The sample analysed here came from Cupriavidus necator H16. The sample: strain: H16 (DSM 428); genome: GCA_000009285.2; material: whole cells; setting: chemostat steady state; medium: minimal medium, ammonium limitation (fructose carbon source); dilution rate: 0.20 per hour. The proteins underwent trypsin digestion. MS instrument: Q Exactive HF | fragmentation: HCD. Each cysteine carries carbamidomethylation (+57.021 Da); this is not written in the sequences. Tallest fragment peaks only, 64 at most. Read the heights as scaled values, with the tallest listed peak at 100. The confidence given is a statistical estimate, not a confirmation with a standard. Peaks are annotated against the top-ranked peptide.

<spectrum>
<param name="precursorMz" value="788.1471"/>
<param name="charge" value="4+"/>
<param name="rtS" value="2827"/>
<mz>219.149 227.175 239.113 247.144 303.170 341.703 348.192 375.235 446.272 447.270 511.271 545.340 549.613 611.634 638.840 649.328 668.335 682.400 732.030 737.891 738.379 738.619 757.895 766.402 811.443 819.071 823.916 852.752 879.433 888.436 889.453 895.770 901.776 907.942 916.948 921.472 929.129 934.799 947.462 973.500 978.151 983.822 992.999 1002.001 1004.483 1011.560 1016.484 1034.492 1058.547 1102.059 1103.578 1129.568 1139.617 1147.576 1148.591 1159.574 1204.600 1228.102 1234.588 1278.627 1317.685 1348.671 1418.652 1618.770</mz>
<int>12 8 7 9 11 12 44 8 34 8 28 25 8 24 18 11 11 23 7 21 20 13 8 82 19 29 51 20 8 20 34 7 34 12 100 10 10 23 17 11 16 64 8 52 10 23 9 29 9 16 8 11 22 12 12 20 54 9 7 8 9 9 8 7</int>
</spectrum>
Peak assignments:
y3	375.235
y4	446.272
y5	545.340
y6	682.400
y6++	341.703
y7	811.443
y9	1011.560
y10	1139.617
y11++	638.840
y13++	737.891
y14++	766.402
y14+++	511.271
y15++	823.916
y15+++	549.613
y16++	888.436
y17++	916.948
y17+++	611.634
y18+++	649.328
y19++	1002.001
y19+++	668.335
y20++	1058.547
y21++	1102.059
y22++	1159.574
y23++	1228.102
y23+++	819.071
y24++	1278.627
y24+++	852.752
y25+++	901.776
y26+++	934.799
y27+++	983.822
b3	348.192
b8	947.462
b9	1034.492
b10	1147.576
b11	1204.600
b12	1317.685
b15	1618.770
b23++	1234.588
y14-NH3++	757.895
y16-H2O++	879.433
y17-H2O++	907.942
y19-H2O++	992.999
b9-H2O	1016.484
b10-H2O	1129.568
internal FV-CO	219.149
internal TH	239.113
internal FV	247.144
Suggested sequence: SLFVFTHDSIGLGEDGPTHQSIEHVASLR [99%]
PTMs: none | Chemical formula: C139H213N39O45 | Precursor mass error: +0.5 ppm | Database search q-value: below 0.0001 | Source protein: Transketolase (tktA, Q0K6Z9) | Location: 467-495 | Residues whose order the peaks leave open: S1-L2, P17-T18, S21-I22, S27-R29